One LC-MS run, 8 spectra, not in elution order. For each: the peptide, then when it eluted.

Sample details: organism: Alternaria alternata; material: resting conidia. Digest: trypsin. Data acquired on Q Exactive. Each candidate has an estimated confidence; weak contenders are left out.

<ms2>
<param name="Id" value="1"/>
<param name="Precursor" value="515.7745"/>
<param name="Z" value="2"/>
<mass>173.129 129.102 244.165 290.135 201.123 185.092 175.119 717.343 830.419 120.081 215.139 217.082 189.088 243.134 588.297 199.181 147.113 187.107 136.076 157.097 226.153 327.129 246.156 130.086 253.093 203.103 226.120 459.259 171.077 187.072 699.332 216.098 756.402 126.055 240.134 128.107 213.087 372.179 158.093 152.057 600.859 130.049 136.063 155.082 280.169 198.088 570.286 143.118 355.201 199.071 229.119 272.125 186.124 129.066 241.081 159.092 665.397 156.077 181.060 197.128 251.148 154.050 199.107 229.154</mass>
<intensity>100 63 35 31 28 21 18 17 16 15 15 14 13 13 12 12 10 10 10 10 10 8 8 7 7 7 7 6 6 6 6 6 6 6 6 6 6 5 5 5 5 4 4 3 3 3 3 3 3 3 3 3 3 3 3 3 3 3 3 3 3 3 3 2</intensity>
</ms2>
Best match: SIIEESQPK - very high, 99%
Peak annotations:
129.102: y(1)-H2O
130.086: y(1)-NH3
147.113: y(1)
173.129: a(2)
201.123: b(2)
226.153: y(2)-H2O
244.165: y(2)
355.201: y(3)-NH3
372.179: int. IEE
459.259: y(4)
570.286: y(5)-H2O
588.297: y(5)
699.332: y(6)-H2O
717.343: y(6)
830.419: y(7)
tR = 17.3 min

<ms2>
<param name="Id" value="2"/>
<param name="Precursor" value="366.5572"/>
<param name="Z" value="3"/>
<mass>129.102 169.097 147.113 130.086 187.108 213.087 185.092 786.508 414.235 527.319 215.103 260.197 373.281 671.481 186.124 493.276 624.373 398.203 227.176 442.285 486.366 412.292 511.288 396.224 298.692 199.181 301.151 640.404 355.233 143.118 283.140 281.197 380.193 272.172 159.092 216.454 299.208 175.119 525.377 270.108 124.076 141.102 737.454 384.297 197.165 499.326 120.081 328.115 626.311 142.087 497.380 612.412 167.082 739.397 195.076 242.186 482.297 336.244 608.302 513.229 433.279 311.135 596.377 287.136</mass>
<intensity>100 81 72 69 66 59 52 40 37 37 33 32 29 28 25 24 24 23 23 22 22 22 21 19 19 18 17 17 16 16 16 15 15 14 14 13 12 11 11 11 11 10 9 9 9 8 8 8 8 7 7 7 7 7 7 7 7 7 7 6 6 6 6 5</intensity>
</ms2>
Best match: VDPDGKILIK - very high, 99%
Peak annotations:
129.102: y(1)-H2O
130.086: y(1)-NH3
147.113: y(1)
187.108: a(2)
215.103: b(2)
242.186: y(2)-H2O
260.197: y(2)
270.108: int. PDG
299.208: int. GKI
301.151: int. DGK
328.115: int. DPD
336.244: y(6)²⁺
373.281: y(3)
398.203: int. PDGK
412.292: int. GKIL
414.235: int. DGKI
433.279: y(8)-H2O²⁺
442.285: y(8)²⁺
486.366: y(4)
511.288: int. PDGKI
624.373: int. PDGKIL
671.481: y(6)
786.508: y(7)
tR = 20.9 min

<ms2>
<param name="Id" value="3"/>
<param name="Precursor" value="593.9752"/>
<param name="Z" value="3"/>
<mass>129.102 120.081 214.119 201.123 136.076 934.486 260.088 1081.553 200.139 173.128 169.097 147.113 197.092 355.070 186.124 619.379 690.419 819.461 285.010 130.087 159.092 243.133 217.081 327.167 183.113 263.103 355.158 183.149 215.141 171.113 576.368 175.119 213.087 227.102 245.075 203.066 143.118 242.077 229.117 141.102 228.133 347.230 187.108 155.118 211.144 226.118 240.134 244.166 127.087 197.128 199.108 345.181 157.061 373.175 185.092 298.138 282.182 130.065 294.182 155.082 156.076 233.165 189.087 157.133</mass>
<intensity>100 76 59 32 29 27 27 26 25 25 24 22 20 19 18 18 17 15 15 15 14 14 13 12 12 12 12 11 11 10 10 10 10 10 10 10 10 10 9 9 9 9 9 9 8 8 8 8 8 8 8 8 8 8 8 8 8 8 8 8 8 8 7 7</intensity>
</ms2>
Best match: VNIGDSLFDEAGSKTVK - very high, 99%
Peak annotations:
120.081: Imm-F
129.102: y(1)-H2O
130.087: y(1)-NH3
147.113: y(1)
186.124: a(2)
197.092: b(2)-NH3
214.119: b(2)
242.077: int. GDS-H2O
260.088: int. GDS
347.230: y(3)
373.175: int. IGDS
619.379: y(6)
690.419: y(7)
819.461: y(8)
934.486: y(9)
1081.553: y(10)
tR = 33.9 min

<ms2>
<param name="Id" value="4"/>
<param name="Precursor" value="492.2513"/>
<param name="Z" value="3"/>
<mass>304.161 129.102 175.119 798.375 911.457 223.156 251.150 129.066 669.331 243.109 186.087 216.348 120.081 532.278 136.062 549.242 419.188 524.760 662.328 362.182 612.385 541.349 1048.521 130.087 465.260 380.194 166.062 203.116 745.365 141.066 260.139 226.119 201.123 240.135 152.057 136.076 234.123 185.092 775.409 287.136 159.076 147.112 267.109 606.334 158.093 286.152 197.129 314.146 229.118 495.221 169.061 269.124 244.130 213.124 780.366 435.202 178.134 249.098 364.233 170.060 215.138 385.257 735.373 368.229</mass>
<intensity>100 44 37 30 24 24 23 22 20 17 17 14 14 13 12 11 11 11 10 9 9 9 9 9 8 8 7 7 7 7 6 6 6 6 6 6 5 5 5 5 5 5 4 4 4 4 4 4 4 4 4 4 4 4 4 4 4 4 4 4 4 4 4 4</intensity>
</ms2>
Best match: AGGQIHIEHLDER - very high, 99%
Peak annotations:
129.066: b(2)
158.093: a(3)
175.119: y(1)
186.087: b(3)
201.123: int. LD-CO
223.156: int. IH-CO
229.118: int. LD
243.109: int. GGQ
249.098: int. EH-H2O
251.150: int. IH
267.109: int. EH
286.152: y(2)-H2O
287.136: y(2)-NH3
304.161: y(2)
314.146: b(4)
362.182: int. HIE-H2O
364.233: int. IHI
380.194: int. HIE
419.188: y(3)
495.221: int. EHLD
524.760: y(8)²⁺
532.278: y(4)
669.331: y(5)
780.366: y(6)-H2O
798.375: y(6)
911.457: y(7)
1048.521: y(8)
tR = 17.5 min

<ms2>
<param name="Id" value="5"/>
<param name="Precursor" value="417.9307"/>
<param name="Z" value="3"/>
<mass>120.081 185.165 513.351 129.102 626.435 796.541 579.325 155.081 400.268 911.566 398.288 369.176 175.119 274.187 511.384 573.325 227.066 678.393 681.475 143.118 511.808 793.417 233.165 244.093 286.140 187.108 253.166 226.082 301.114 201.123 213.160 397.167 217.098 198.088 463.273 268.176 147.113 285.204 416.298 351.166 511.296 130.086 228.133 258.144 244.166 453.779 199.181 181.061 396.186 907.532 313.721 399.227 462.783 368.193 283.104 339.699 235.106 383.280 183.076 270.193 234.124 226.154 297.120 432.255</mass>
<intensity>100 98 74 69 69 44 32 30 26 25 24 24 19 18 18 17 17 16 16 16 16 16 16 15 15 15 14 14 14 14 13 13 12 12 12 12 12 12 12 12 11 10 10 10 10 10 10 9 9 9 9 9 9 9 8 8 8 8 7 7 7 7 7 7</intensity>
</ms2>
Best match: LVQDGLIIRKP - very high, 99%
Peak annotations:
185.165: a(2)
213.160: b(2)
226.154: y(2)-H2O
244.166: y(2)
286.140: int. DGL
301.114: int. QDG
313.721: y(5)²⁺
383.280: int. IIR
398.288: int. IRK
399.227: int. DGLI
400.268: y(3)
511.808: y(9)-NH3²⁺
513.351: y(4)
626.435: y(5)
796.541: y(7)
911.566: y(8)
tR = 25.5 min

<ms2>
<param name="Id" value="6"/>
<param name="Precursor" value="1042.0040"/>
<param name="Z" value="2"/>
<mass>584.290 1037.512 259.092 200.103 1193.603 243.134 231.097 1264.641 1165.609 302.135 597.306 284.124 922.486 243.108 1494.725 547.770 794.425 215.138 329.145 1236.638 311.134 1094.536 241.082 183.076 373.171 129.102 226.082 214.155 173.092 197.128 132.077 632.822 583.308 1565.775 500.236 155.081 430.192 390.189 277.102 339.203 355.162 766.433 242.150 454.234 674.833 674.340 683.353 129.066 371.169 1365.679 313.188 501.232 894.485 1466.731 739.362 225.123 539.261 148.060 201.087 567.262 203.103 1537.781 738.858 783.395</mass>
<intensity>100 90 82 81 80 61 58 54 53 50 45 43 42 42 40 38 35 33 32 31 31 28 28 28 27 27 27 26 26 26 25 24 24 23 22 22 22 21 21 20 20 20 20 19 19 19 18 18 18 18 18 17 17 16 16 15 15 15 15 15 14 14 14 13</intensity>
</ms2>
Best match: NQQGRPLQDGVATEAQIEE - very high, 99%
Peak annotations:
148.060: y(1)
155.081: int. AT-H2O
173.092: int. AT
183.076: int. EA-H2O
200.103: int. AQ
201.087: int. EA
203.103: int. TE-CO
214.155: int. LQ-CO
215.138: int. IE-CO
225.123: int. IE-H2O
226.082: b(2)-NH3
231.097: int. TE
242.150: int. LQ
243.108: b(2)
243.134: int. IE
259.092: y(2)-H2O
277.102: y(2)
284.124: int. ATE-H2O
302.135: int. ATE
311.134: int. EAQ-H2O
313.188: int. AQI
329.145: int. EAQ
339.203: int. PLQ
371.169: b(3)
373.171: int. ATEA
390.189: y(3)
430.192: int. TEAQ
500.236: y(4)-H2O
539.261: b(10)-NH3²⁺
547.770: b(10)²⁺
567.262: b(5)-NH3
584.290: b(5)
597.306: b(11)²⁺
632.822: b(12)²⁺
674.340: b(13)-H2O²⁺
674.833: b(13)-NH3²⁺
683.353: b(13)²⁺
738.858: b(14)-H2O²⁺
739.362: b(14)-NH3²⁺
766.433: a(7)
783.395: b(15)²⁺
794.425: b(7)
894.485: a(8)
922.486: b(8)
1037.512: b(9)
1094.536: b(10)
1165.609: a(11)
1193.603: b(11)
1236.638: a(12)
1264.641: b(12)
1365.679: b(13)
1466.731: a(14)
1494.725: b(14)
1537.781: a(15)
1565.775: b(15)
tR = 28.1 min

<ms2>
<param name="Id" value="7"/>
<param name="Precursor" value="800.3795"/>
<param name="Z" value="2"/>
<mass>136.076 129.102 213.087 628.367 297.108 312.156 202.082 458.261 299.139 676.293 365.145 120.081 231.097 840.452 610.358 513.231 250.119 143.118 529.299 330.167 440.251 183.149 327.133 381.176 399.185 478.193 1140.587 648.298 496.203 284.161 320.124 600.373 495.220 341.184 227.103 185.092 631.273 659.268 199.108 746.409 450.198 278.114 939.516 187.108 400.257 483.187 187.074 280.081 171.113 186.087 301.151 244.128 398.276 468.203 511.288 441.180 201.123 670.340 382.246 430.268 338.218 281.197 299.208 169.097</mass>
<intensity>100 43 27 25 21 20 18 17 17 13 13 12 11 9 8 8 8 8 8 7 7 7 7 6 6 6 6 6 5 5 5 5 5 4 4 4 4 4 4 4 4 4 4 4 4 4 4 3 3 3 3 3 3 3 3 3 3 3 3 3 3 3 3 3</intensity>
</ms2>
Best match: GIKTEVPDVSNYYD - very high, 99%
Peak annotations:
136.076: Imm-Y
143.118: a(2)
171.113: b(2)
281.197: b(3)-H2O
297.108: y(2)
299.208: b(3)
301.151: int. VSN
312.156: int. VPD
330.167: int. TEV
365.145: int. SNY
382.246: b(4)-H2O
399.185: int. PDVS
400.257: b(4)
441.180: int. NYY
458.261: int. KTEV
511.288: b(5)-H2O
513.231: int. PDVSN
529.299: b(5)
600.373: a(6)
610.358: b(6)-H2O
628.367: b(6)
676.293: int. PDVSNY
840.452: b(8)
939.516: b(9)
1140.587: b(11)
tR = 35.1 min

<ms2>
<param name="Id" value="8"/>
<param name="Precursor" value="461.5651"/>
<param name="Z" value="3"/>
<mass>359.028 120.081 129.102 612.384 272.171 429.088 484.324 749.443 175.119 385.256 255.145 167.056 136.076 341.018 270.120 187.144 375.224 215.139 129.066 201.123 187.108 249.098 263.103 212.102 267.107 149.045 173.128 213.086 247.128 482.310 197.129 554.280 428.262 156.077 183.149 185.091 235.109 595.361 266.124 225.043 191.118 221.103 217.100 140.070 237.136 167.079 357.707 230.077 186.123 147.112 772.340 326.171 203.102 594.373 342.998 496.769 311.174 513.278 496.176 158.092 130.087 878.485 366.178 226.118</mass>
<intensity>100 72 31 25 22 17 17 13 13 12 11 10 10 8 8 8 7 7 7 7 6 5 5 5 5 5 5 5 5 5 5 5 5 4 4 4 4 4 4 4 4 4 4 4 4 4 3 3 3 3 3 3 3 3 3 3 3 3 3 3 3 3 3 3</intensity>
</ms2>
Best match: GAFDNEHQVLPR - very high, 99%
Peak annotations:
120.081: Imm-F
129.066: b(2)
158.092: y(1)-NH3
175.119: y(1)
255.145: y(2)-NH3
272.171: y(2)
375.224: y(6)²⁺
385.256: y(3)
484.324: y(4)
496.176: int. DNEH
496.769: y(8)²⁺
554.280: y(9)²⁺
595.361: y(5)-NH3
612.384: y(5)
749.443: y(6)
878.485: y(7)
tR = 21.8 min